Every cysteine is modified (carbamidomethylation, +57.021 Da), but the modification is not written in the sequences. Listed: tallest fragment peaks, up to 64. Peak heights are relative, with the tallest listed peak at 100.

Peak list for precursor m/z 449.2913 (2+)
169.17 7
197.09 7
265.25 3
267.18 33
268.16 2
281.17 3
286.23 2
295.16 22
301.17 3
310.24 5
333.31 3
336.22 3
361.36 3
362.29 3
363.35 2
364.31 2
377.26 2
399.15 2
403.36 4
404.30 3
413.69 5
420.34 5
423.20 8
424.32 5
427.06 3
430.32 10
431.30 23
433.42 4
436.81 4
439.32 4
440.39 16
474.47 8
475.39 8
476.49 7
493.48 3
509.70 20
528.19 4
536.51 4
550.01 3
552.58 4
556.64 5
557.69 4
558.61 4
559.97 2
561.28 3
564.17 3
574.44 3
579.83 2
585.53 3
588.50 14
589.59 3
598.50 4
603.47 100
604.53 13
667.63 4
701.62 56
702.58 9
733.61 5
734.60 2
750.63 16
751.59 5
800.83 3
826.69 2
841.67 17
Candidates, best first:
  PVLIITNK, 0.95
Modifications: none | Elemental formula: C42H76N10O11 | Calculated mass: 896.5695 Da | Precursor error: -1.6 ppm | Backbone bonds with an ion: 4 of 7 | Neutral mass: 896.568 Da | Peptide ends: one end was not made by the enzyme | Residues whose order the peaks leave open: P1-V2, T6-K8
Fragment ions:
701.62	y(6)
295.16	y(5)²⁺
440.39	parent-H2O²⁺
588.50	y(5)
702.58	y(6) M+1
475.39	y(4)
197.09	b(2)
169.17	a(2)
310.24	b(3)
733.61	b(7)-H2O
536.51	b(5)
589.59	y(5) M+1

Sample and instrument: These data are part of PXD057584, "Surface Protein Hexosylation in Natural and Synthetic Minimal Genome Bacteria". Species listed for the study: Mycoplasmoides genitalium G37 and Mycoplasma mycoides subsp. capri str. GM12. Experimental condition: strain: JCVI-Syn3A; material: membrane-enriched cell fraction; genotype: synthetic minimal genome; medium: SP4 medium with 3 mg/mL maltose; time: stationary phase; extract: trypsin/Lys-C digest, C18 cleanup. Proteins were subjected to digestion with trypsin. For these measurements the instrument was LTQ Orbitrap Velos Pro. Fragment tolerance: 0.5 m/z.